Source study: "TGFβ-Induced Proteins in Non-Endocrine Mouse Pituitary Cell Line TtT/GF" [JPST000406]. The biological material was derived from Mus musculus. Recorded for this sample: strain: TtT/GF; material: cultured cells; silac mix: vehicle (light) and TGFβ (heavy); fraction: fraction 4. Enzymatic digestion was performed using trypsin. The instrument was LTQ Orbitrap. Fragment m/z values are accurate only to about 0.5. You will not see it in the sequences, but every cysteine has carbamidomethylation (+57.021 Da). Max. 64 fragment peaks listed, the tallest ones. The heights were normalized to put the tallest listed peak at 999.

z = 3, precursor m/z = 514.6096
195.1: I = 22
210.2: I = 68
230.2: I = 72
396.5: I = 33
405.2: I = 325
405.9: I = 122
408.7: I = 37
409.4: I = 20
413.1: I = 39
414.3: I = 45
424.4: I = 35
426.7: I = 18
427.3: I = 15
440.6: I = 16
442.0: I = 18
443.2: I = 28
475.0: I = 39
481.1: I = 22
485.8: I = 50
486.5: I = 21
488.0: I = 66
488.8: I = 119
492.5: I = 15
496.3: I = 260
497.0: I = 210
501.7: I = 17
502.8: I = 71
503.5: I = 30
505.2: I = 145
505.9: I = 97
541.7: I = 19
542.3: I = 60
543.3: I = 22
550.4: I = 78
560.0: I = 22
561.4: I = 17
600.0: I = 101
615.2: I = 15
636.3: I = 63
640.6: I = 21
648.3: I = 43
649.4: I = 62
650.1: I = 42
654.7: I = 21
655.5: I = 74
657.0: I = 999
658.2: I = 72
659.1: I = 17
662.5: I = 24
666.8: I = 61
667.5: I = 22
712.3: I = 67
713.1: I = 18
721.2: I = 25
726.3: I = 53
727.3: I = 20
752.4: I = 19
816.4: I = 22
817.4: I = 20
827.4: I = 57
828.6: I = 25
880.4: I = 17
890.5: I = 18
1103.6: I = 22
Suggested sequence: TQNVEVTK(+6.02)PDVDGK(+6.02)
Match confidence: confident
Modified residues: a heavy SILAC label on K8 and a heavy SILAC label on K14 | Formula: C52[13C]12H108N18O25 | Calculated monoisotopic mass: 1540.8136 Da | Precursor error: -4.3 ppm | Cleavages seen: 8 of 13 | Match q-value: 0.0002 | Source protein: CD2-associated protein (Cd2ap, Q9JLQ0) | Location: 254-267 | Protein's organism: Mus musculus | Observed mass: 1540.807 Da | Residues whose order the peaks leave open: V6-K8, P9-D10, V11-D12, G13-K14
Peak labels: 210.2 y2; 424.4 y4; 636.3 y6; 485.8 y9++; 550.4 y10++; 600.0 y11++; 657.0 y12++; 721.2 y13++; 230.2 b2; 443.2 b4; 560.0 b10++